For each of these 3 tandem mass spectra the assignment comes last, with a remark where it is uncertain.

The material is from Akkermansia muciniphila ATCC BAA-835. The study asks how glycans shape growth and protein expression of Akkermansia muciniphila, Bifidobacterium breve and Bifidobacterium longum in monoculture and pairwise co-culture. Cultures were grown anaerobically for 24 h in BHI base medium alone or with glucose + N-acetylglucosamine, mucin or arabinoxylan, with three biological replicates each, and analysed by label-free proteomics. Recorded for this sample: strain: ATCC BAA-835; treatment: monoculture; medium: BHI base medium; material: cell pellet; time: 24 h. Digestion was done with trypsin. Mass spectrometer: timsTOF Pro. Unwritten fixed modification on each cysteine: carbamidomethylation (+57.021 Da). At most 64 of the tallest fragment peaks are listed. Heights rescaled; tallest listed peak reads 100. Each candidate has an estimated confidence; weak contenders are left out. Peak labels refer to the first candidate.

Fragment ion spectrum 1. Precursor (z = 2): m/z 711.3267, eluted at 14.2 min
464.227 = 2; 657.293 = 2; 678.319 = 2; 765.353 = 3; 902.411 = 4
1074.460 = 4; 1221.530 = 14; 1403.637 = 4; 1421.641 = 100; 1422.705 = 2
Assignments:
m/z 464.227: y4+
m/z 678.319: y6+
m/z 765.353: y7+
m/z 902.411: y8+
m/z 1074.460: y10+
m/z 1221.530: y11+
m/z 657.293: b6+
m/z 1421.641: prec+
Top hit: SIFGDHSDVMSAR
Match probability: 99%
Runners-up: none
Matched intensity: 95% | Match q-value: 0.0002

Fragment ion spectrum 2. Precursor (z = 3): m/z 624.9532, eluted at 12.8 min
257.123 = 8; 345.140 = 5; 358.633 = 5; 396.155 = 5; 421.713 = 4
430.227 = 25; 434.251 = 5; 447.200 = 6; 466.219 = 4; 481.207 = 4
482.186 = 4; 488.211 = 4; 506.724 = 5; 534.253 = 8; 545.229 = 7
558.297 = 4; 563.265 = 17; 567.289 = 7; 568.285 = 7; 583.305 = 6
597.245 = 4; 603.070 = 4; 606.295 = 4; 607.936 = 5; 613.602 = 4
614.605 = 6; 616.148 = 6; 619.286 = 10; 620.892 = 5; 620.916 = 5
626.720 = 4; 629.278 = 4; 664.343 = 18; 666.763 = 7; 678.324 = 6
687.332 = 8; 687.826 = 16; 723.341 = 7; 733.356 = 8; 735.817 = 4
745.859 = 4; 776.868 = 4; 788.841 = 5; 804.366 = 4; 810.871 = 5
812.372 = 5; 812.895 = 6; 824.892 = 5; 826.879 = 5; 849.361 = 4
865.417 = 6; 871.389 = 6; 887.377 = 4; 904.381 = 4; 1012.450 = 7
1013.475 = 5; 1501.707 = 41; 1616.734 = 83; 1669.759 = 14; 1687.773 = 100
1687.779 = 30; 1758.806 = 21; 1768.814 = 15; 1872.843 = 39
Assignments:
m/z 430.227: y4+
m/z 567.289: y5+
m/z 664.343: y6+
m/z 865.417: y8+
m/z 1012.450: y9+
m/z 506.724: y9++
m/z 563.265: y10++
m/z 687.332: y12++
m/z 1501.707: y14+
m/z 1616.734: y15+
m/z 1687.773: y16+
m/z 1758.806: y17+
m/z 257.123: b3+
m/z 733.356: y7-H2O+
m/z 678.324: y12-H2O++
m/z 1669.759: y16-H2O+
m/z 871.389: y17-NH3++
m/z 619.286: prec-NH3+++
m/z 1872.843: prec+
m/z 345.140: N(deam)GAT internal
Top hit: NAAN(deam)GATFLM(ox)NSPHPADK
Match probability: 55%
Runners-up: none

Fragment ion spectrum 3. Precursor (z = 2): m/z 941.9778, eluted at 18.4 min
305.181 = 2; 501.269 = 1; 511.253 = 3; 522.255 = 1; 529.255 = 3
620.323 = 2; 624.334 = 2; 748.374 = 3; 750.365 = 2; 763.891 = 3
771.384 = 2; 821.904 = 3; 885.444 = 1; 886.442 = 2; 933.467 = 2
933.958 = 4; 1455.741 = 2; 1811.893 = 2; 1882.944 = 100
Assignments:
m/z 305.181: y3+
m/z 620.323: y6+
m/z 748.374: y7+
m/z 1455.741: y13+
m/z 763.891: y14++
m/z 1811.893: y17+
m/z 529.255: b6+
m/z 771.384: b8+
m/z 511.253: b6-H2O+
m/z 624.334: b7-H2O+
m/z 501.269: a6+
m/z 933.467: prec-NH3++
m/z 1882.944: prec+
Top hit: AAVDATLENLHQVDTTGK
Match probability: 99%
Runners-up: none
Matched intensity: 91% | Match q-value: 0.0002